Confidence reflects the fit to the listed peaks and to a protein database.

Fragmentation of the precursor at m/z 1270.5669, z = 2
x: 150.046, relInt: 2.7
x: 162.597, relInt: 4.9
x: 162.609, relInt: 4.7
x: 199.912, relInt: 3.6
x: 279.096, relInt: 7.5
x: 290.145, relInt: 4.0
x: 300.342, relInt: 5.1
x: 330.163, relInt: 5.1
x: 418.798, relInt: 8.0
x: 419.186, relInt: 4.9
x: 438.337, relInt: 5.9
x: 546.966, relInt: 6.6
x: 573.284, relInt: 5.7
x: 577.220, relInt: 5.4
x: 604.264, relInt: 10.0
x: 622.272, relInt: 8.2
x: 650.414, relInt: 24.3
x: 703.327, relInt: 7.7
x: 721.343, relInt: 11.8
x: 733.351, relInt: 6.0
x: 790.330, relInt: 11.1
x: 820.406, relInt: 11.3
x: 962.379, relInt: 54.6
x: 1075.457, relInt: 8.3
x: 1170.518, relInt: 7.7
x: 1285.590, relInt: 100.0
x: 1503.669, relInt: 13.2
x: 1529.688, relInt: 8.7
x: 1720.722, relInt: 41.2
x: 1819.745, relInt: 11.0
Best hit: DYITEVVGC[Carbamidomethyl]SMPLIGDQQDEDR
Estimated probability: 99%
PTMs: carbamidomethylation on C9
Elemental formula: C105H166N28O41S2
Theoretical neutral mass: 2539.1207 Da
Matched intensity: 73%
Bonds covered: 11 of 21
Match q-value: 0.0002
Explained peaks:
- b2, 279.096
- y2, 290.145
- internal TEV, 330.163
- y3, 419.186
- b5-H2O, 604.264
- b5, 622.272
- b6-H2O, 703.327
- b6, 721.343
- y6, 790.330
- b7, 820.406
- y8, 962.379
- y9, 1075.457
- y11, 1285.590
- y13, 1503.669
- y15, 1720.722

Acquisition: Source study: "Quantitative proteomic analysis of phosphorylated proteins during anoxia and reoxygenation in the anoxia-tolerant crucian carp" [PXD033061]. The specimen is from Carassius carassius. Recorded for this sample: material: brain; extract: phosphopeptides (TiO2 enrichment). Proteins were cut into peptides with trypsin. Spectrometer: Q Exactive.